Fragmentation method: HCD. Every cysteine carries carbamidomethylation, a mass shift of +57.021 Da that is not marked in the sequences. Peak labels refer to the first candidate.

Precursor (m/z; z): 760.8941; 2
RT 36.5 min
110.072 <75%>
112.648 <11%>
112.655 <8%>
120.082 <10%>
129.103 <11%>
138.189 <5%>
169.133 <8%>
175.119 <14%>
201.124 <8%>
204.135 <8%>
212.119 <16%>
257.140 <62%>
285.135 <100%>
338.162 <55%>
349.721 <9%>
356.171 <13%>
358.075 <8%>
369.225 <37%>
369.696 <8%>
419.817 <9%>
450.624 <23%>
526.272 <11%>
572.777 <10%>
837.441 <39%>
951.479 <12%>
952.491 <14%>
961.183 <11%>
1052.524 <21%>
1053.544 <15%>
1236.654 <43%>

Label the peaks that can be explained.
- b2, 285.135
- imm. H, 110.072
- a2, 257.140
- b3-H2O, 338.162
- y11, 1236.654
- y7, 837.441
- y3, 369.225
- y9, 1052.524
- y1, 175.119
- b3, 356.171
- y8, 951.479
- imm. F, 120.082

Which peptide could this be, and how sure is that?
HFAITNPGWQPPR (almost certain)

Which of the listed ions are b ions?
b2 and b3.

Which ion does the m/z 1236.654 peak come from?
The peak at m/z 1236.654 belongs to y11, i.e. the last 11 residues (AITNPGWQPPR), charge 1+.

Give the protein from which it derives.
Autophagy-related protein 9A (ATG9A, Q7Z3C6), residues 559 to 571.

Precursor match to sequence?
Taking 760.8915 as the calculated m/z, the error equals +3.4 ppm.